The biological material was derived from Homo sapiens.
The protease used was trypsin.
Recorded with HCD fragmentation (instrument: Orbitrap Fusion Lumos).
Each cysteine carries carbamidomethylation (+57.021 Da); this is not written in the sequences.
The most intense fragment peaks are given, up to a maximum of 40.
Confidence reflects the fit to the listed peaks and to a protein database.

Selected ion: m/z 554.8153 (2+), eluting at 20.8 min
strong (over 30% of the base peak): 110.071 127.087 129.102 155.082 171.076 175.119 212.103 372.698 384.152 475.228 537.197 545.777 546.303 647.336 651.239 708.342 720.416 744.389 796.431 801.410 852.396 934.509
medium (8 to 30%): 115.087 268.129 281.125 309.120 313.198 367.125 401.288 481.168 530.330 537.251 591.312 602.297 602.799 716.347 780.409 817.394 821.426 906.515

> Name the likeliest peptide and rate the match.
VGRHEELLR (confidence 99%)

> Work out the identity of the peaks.
immonium H: 110.07
a2: 129.10
y1: 175.12
b3: 313.20
y3: 401.29
y4: 530.33
p-NH3++: 546.30
b6: 708.34
y6: 796.43
b7: 821.43
a8: 906.52
b8: 934.51